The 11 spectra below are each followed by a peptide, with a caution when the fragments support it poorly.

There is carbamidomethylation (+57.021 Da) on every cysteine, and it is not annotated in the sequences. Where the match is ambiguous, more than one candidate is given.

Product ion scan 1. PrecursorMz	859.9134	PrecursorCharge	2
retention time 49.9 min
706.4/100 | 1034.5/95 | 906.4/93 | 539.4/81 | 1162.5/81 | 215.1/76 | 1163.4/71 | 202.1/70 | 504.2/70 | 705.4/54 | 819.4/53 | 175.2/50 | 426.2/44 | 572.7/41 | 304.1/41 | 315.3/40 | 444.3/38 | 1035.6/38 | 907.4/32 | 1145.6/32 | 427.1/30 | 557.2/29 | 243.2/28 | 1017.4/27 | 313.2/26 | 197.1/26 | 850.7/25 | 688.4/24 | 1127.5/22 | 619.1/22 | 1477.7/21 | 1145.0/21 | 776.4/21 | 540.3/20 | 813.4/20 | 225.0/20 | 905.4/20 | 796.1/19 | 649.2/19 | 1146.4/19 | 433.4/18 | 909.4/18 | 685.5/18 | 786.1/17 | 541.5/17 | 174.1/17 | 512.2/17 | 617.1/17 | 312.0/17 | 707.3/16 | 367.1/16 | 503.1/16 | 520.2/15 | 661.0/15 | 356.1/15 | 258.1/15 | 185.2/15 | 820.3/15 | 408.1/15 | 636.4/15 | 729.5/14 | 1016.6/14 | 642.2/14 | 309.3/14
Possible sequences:
#1 Q[Deamidated]ISNLQQSISDAEQ[Deamidated]R - fairly confident
Modifications: deamidation on Q1 and deamidation on Q14 | Chemical formula: C69H115N21O30 | Calculated monoisotopic mass: 1717.8119 Da | Bonds covered: 11 of 14 | Stretches of unproven order: Q1-I2, S3-N4, A12-E13
Peaks accounted for:
m/z 175.2: y(1)
m/z 304.1: y(2)
m/z 504.2: y(4)
m/z 619.1: y(5)
m/z 706.4: y(6)
m/z 819.4: y(7)
m/z 906.4: y(8)
m/z 1034.5: y(9)
m/z 1162.5: y(10)
m/z 243.2: b(2)
m/z 444.3: b(4)
m/z 557.2: b(5)
m/z 813.4: b(7)
m/z 688.4: y(6)-H2O
m/z 313.2: b(3)-NH3
m/z 426.2: b(4)-H2O
m/z 539.4: b(5)-H2O
m/z 215.1: a(2)
m/z 850.7: p-H2O(2+)
m/z 707.3: y(6)+i
m/z 820.3: y(7)+i
m/z 907.4: y(8)+i
m/z 1035.6: y(9)+i
m/z 1163.4: y(10)+i

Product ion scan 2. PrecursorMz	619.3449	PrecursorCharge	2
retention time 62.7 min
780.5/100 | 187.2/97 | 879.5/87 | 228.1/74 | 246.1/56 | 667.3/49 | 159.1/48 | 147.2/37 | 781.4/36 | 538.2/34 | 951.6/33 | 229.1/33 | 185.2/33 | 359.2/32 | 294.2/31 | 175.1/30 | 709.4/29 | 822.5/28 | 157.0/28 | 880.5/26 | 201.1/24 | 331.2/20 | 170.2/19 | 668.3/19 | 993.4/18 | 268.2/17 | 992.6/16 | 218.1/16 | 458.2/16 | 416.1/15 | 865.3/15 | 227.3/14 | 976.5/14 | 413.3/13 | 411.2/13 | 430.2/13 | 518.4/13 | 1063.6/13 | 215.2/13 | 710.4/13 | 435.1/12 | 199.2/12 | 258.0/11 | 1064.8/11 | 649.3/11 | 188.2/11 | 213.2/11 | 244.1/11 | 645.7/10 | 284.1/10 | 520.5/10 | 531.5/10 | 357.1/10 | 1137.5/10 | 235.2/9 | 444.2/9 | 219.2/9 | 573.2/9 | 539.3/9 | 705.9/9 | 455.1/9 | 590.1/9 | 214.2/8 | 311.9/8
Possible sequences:
#1 SSALVIQ[Deamidated]SYIR - confident
Modifications: deamidation on Q7 | Chemical formula: C55H92N14O18 | Calculated monoisotopic mass: 1236.6714 Da | Bonds covered: 5 of 10 | Stretches of unproven order: S1-A3, S8-R11
Peaks accounted for:
m/z 538.2: y(4)
m/z 667.3: y(5)
m/z 780.5: y(6)
m/z 879.5: y(7)
m/z 992.6: y(8)
m/z 246.1: b(3)
m/z 359.2: b(4)
m/z 458.2: b(5)
m/z 649.3: y(5)-H2O
m/z 157.0: b(2)-H2O
m/z 228.1: b(3)-H2O
m/z 147.2: a(2)
m/z 218.1: a(3)
m/z 331.2: a(4)
m/z 430.2: a(5)
m/z 175.1: b(2) or y(1)
m/z 1063.6: b(10) or y(9)
m/z 539.3: y(4)+i
m/z 668.3: y(5)+i
m/z 781.4: y(6)+i
m/z 880.5: y(7)+i

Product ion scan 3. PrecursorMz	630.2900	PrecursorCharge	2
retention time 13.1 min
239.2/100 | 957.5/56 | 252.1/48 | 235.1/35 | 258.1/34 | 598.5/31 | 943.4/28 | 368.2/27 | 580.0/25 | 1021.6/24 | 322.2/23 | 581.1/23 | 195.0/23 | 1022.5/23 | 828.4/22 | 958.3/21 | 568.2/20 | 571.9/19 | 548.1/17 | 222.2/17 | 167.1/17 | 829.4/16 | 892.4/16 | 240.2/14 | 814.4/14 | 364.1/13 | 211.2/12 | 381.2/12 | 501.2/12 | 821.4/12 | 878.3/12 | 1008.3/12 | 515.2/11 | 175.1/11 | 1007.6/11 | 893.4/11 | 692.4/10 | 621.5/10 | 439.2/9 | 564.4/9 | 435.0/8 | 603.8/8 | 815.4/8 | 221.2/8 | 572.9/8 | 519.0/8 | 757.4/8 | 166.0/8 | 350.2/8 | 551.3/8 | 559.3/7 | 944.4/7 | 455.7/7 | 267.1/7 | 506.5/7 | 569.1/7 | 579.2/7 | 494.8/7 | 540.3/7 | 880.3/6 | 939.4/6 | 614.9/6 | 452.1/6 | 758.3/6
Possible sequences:
#1 THEAQ[Deamidated]IQEM[Oxidation]R - confident
Modifications: deamidation on Q5 and oxidation on M9 | Chemical formula: C50H82N16O20S | Calculated monoisotopic mass: 1258.5612 Da | Bonds covered: 8 of 9 | Stretches of unproven order: Q7-E8
Peaks accounted for:
m/z 175.1: y(1)
m/z 322.2: y(2)
m/z 579.2: y(4)
m/z 692.4: y(5)
m/z 821.4: y(6)
m/z 892.4: y(7)
m/z 1021.6: y(8)
m/z 580.0: y(9)(2+)
m/z 239.2: b(2)
m/z 368.2: b(3)
m/z 439.2: b(4)
m/z 568.2: b(5)
m/z 221.2: b(2)-H2O
m/z 350.2: b(3)-H2O
m/z 551.3: b(5)-NH3
m/z 211.2: a(2)
m/z 540.3: a(5)
m/z 621.5: p-H2O(2+)
m/z 569.1: b(5)+i
m/z 893.4: y(7)+i

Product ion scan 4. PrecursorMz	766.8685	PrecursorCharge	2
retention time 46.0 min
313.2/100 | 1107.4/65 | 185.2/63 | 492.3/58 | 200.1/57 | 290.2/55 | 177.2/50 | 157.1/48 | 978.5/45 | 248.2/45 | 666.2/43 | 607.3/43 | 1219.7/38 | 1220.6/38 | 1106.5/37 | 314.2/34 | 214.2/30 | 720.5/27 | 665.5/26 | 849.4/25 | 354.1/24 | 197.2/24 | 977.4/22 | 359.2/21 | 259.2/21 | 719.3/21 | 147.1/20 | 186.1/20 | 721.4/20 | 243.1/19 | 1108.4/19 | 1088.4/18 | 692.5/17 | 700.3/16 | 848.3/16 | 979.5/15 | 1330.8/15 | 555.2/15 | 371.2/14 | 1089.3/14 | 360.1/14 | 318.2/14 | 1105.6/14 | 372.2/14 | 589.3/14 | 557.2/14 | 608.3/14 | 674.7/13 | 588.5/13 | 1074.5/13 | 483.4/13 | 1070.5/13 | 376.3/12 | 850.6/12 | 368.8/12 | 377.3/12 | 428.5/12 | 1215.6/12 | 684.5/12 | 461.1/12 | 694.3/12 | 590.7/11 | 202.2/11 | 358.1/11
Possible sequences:
#1 IAQLEEQ[Deamidated]LDN[Deamidated]ETK - fairly confident
Modifications: deamidation on Q7 and deamidation on N10 | Chemical formula: C64H105N15O28 | Calculated monoisotopic mass: 1531.7253 Da | Bonds covered: 11 of 12 | Stretches of unproven order: I1-A2
Peaks accounted for:
m/z 147.1: y(1)
m/z 248.2: y(2)
m/z 377.3: y(3)
m/z 492.3: y(4)
m/z 607.3: y(5)
m/z 720.5: y(6)
m/z 849.4: y(7)
m/z 978.5: y(8)
m/z 1107.4: y(9)
m/z 1220.6: y(10)
m/z 185.2: b(2)
m/z 313.2: b(3)
m/z 555.2: b(5)
m/z 684.5: b(6)
m/z 359.2: y(3)-H2O
m/z 589.3: y(5)-H2O
m/z 157.1: a(2)
m/z 608.3: y(5)+i
m/z 850.6: y(7)+i
m/z 979.5: y(8)+i
m/z 1108.4: y(9)+i

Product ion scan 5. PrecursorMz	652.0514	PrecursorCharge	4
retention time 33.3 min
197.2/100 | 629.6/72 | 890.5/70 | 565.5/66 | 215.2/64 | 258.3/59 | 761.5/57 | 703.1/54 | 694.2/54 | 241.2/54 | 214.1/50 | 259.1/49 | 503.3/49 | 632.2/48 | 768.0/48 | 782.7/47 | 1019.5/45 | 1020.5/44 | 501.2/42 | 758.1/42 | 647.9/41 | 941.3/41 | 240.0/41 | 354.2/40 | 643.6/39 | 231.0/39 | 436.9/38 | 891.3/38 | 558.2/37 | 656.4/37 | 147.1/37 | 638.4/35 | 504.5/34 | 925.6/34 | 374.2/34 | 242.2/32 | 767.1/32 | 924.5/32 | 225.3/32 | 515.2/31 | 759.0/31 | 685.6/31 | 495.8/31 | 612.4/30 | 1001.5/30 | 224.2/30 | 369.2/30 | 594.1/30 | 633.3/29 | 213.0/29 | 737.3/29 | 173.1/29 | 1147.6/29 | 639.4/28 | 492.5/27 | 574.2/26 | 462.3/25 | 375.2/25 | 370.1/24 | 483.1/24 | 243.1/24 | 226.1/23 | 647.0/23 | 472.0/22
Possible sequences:
#1 QLEEEKNSLQEQ[Deamidated]QEEEEEARK at M+1 - doubtful
#2 Q[Deamidated]LEEEKNSLQ[Deamidated]EQQEEEEEARK - doubtful
#3 Q[Deamidated]LEEEKNSLQEQQEEEEEARK at M+1 - doubtful
#4 QLEEEKN[Deamidated]SLQ[Deamidated]EQQEEEEEARK - doubtful
Peaks accounted for under the best match:
m/z 147.1: y(1)
m/z 374.2: y(3)
m/z 503.3: y(4)
m/z 761.5: y(6)
m/z 890.5: y(7)
m/z 1019.5: y(8)
m/z 1147.6: y(9)
m/z 574.2: y(9)(2+)
m/z 924.5: y(15)(2+)
m/z 224.2: b(2)-H2O
m/z 214.1: a(2)
m/z 891.3: y(7)+i

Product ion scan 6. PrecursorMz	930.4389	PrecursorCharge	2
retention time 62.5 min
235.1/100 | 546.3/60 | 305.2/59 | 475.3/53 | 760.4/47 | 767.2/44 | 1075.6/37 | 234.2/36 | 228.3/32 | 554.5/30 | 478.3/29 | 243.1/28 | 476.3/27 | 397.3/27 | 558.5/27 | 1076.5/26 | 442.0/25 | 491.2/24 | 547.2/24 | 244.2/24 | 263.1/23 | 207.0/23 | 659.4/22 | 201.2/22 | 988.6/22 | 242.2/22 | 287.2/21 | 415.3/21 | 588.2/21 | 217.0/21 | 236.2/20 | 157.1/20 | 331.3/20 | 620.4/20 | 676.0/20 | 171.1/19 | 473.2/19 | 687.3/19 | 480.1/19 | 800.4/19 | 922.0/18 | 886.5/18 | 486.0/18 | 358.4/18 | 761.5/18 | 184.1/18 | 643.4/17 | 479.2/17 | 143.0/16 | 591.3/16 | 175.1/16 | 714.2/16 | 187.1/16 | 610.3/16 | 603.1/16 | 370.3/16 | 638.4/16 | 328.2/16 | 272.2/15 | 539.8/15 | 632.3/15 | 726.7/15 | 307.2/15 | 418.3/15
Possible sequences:
#1 M[Oxidation]SSN[Deamidated]SNFSEVTLAGLASK - tentative
#2 M[Oxidation]SSNSN[Deamidated]FSEVTLAGLASK - doubtful
Too few site-determining ions to place the modification firmly.
Peaks accounted for under the best match:
m/z 234.2: y(2)
m/z 305.2: y(3)
m/z 418.3: y(4)
m/z 475.3: y(5)
m/z 546.3: y(6)
m/z 659.4: y(7)
m/z 760.4: y(8)
m/z 988.6: y(10)
m/z 1075.6: y(11)
m/z 235.1: b(2)
m/z 287.2: y(3)-H2O
m/z 217.0: b(2)-H2O
m/z 207.0: a(2)
m/z 610.3: a(6)
m/z 547.2: y(6)+i
m/z 761.5: y(8)+i
m/z 1076.5: y(11)+i

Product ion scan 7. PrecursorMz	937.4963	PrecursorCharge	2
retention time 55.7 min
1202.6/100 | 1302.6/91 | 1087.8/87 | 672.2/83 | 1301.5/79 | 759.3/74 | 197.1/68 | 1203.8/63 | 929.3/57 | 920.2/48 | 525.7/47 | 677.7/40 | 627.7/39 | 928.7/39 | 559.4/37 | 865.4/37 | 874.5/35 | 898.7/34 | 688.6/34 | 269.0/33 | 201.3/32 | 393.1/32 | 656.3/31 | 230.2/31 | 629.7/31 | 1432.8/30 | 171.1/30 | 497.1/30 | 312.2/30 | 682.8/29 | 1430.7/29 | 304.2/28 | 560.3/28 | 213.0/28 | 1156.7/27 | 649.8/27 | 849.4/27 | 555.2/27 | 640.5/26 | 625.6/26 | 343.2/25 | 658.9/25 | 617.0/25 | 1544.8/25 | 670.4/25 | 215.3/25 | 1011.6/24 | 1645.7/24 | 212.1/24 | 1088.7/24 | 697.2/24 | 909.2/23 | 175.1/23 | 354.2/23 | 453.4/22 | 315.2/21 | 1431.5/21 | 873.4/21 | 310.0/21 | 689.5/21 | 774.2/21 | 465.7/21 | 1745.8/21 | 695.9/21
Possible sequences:
#1 KTTLQ[Deamidated]VDTLNAELAAER - leaning
#2 KTTLQVDTLN[Deamidated]AELAAER - doubtful
Too few site-determining ions to place the modification firmly.
Peaks accounted for under the best match:
m/z 175.1: y(1)
m/z 304.2: y(2)
m/z 559.4: y(5)
m/z 688.6: y(6)
m/z 759.3: y(7)
m/z 873.4: y(8)
m/z 1087.8: y(10)
m/z 1202.6: y(11)
m/z 1301.5: y(12)
m/z 1430.7: y(13)
m/z 1745.8: y(16)
m/z 230.2: b(2)
m/z 672.2: b(6)
m/z 670.4: y(6)-H2O
m/z 212.1: b(2)-H2O
m/z 213.0: b(2)-NH3
m/z 555.2: b(5)-H2O
m/z 928.7: p-H2O(2+)
m/z 929.3: p-NH3(2+)
m/z 1088.7: y(10)+i
m/z 1203.8: y(11)+i
m/z 1431.5: y(13)+i

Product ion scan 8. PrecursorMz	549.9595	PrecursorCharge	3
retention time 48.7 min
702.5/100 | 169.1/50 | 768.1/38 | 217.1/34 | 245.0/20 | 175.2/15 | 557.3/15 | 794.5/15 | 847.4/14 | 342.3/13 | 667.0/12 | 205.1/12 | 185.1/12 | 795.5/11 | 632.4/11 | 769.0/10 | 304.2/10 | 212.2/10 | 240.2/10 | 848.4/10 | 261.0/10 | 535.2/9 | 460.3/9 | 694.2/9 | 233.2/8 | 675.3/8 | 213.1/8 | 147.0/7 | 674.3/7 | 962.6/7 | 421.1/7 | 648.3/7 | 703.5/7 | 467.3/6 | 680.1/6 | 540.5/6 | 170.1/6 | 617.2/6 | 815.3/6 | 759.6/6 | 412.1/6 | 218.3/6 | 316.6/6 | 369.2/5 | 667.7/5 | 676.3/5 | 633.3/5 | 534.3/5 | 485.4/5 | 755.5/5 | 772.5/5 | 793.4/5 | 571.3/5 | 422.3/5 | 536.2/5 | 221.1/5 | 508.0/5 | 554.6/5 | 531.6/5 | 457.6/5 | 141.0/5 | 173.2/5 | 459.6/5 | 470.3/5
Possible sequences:
#1 LMATLRN[Deamidated]TNPNFVR - leaning
#2 LMATLRNTN[Deamidated]PNFVR - doubtful
#3 LMATLRNTNPN[Deamidated]FVR - doubtful
Too few site-determining ions to place the modification firmly.
Peaks accounted for under the best match:
m/z 175.2: y(1)
m/z 421.1: y(3)
m/z 535.2: y(4)
m/z 632.4: y(5)
m/z 847.4: y(7)
m/z 962.6: y(8)
m/z 667.0: y(11)(2+)
m/z 702.5: y(12)(2+)
m/z 768.1: y(13)(2+)
m/z 245.0: b(2)
m/z 557.3: b(10)(2+)
m/z 217.1: a(2)
m/z 633.3: y(5)+i
m/z 848.4: y(7)+i

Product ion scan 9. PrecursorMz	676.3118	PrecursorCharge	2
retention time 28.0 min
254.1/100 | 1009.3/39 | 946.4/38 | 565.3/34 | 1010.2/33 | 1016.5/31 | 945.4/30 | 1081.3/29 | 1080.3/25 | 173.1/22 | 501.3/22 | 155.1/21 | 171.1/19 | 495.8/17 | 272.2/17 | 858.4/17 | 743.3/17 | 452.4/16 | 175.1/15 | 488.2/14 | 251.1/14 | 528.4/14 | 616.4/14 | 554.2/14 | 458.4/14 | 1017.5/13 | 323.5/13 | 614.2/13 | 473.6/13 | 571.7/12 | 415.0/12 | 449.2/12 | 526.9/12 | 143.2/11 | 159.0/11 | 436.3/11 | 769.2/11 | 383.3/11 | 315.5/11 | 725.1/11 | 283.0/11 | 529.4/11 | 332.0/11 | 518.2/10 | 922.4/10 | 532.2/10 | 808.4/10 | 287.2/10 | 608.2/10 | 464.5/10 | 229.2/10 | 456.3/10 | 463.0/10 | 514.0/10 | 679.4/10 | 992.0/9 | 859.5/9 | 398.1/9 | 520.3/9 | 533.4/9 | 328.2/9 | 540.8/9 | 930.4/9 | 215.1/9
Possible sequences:
#1 ATVASDQ[Deamidated]IEM[Oxidation]NR - leaning
#2 ATVASDQIEM[Oxidation]N[Deamidated]R - doubtful
Too few site-determining ions to place the modification firmly.
Peaks accounted for under the best match:
m/z 175.1: y(1)
m/z 436.3: y(3)
m/z 565.3: y(4)
m/z 922.4: y(7)
m/z 1009.3: y(8)
m/z 540.8: y(9)(2+)
m/z 173.1: b(2)
m/z 272.2: b(3)
m/z 155.1: b(2)-H2O
m/z 254.1: b(3)-H2O

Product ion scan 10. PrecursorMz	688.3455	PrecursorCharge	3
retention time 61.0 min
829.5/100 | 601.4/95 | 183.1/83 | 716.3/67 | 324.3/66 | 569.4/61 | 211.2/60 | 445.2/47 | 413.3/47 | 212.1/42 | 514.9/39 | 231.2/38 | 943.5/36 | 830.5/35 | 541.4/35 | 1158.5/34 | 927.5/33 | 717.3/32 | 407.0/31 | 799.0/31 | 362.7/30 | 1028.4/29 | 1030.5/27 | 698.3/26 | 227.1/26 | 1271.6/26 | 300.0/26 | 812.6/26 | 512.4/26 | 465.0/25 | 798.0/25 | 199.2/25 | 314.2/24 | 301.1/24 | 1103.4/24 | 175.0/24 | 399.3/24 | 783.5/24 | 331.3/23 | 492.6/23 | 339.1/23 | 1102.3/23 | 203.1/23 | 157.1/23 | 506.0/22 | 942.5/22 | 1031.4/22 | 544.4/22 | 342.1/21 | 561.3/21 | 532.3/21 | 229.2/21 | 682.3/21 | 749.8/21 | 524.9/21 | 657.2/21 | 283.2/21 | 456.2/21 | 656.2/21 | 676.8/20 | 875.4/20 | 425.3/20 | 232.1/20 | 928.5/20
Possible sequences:
#1 MVSM[Oxidation]PQTTAGTILDGVNVGR - fairly confident
Modifications: oxidation on M4 | Chemical formula: C85H147N25O30S2 | Calculated monoisotopic mass: 2062.0187 Da | Bonds covered: 9 of 19 | Stretches of unproven order: M1-V2, S3-T11, V18-G19
Peaks accounted for:
m/z 175.0: y(1)
m/z 331.3: y(3)
m/z 445.2: y(4)
m/z 544.4: y(5)
m/z 601.4: y(6)
m/z 716.3: y(7)
m/z 829.5: y(8)
m/z 942.5: y(9)
m/z 231.2: b(2)
m/z 561.3: b(11)(2+)
m/z 157.1: y(1)-H2O
m/z 314.2: y(3)-NH3
m/z 698.3: y(7)-H2O
m/z 300.0: b(3)-H2O
m/z 875.4: b(8)-NH3
m/z 203.1: a(2)
m/z 717.3: y(7)+i
m/z 830.5: y(8)+i

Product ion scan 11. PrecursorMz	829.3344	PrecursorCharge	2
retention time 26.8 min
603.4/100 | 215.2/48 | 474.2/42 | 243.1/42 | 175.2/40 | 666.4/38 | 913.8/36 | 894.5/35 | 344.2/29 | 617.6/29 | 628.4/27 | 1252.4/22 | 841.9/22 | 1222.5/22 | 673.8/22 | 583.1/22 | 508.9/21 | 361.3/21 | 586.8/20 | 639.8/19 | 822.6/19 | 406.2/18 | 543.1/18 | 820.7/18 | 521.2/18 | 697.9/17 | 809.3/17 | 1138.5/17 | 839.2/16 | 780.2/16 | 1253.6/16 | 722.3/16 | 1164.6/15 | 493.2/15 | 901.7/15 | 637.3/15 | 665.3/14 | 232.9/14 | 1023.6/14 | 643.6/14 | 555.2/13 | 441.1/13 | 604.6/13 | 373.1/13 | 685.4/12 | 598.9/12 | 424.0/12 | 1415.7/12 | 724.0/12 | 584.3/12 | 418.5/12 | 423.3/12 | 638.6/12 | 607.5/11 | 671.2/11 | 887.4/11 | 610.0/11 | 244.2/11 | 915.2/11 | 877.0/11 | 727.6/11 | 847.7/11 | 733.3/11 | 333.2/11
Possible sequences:
#1 IEYNDQ[Deamidated]NDGSCDVK - fairly confident
Modifications: deamidation on Q6 | Chemical formula: C66H100N18O30S | Calculated monoisotopic mass: 1656.6573 Da | Bonds covered: 8 of 13 | Stretches of unproven order: I1-E2, D5-Q6, G9-S10, D12-K14
Peaks accounted for:
m/z 361.3: y(3)
m/z 521.2: y(4)
m/z 665.3: y(6)
m/z 780.2: y(7)
m/z 894.5: y(8)
m/z 1138.5: y(10)
m/z 1252.4: y(11)
m/z 243.1: b(2)
m/z 406.2: b(3)
m/z 344.2: y(3)-NH3
m/z 215.2: a(2)

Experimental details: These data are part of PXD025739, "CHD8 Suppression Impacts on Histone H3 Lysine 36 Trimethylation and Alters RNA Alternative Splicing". The biological material was derived from Homo sapiens. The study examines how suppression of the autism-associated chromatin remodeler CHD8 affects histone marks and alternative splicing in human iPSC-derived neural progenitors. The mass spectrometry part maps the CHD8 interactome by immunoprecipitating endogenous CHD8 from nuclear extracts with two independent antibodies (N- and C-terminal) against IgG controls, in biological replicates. Sample details: strain: iPSC-derived neural progenitor line GM8330-8; material: nuclear fraction; treatment: CHD8 immunoprecipitation (antibody NB100-60418, C-terminal); extract: co-immunoprecipitate, in-gel trypsin digest. The peptides come from proteins digested with trypsin. Tandem mass spectra were obtained on Orbitrap Fusion by means of HCD fragmentation. Fragment m/z values are accurate only to about 0.5.